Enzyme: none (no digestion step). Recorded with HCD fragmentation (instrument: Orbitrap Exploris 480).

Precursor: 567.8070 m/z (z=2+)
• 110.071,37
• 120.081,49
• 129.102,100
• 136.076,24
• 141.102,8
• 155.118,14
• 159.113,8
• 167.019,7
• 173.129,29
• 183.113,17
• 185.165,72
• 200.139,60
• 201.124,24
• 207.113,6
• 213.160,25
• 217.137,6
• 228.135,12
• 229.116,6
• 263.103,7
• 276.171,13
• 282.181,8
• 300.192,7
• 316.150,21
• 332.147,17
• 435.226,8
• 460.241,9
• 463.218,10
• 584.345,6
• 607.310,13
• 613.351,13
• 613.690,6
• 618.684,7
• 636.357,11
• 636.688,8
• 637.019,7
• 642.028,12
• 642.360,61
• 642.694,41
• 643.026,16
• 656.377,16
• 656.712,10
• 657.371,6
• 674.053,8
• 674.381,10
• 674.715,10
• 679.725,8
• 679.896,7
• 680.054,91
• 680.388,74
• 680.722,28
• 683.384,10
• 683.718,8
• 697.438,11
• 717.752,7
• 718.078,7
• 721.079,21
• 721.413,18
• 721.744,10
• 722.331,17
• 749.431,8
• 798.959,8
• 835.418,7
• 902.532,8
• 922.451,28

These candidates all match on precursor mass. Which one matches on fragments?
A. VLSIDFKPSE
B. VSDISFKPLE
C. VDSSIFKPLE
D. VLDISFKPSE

Option A: VLSIDFKPSE.

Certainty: 99%
Fragment annotation: {"120.081": "imm(F)", "185.165": "a2", "213.160": "b2", "282.181": "b3-H2O", "300.192": "b3", "316.150": "int(SID)", "332.147": "y3", "460.241": "y4", "463.218": "int(SIDF)", "607.310": "y5", "722.331": "y6", "835.418": "y7", "922.451": "y8"}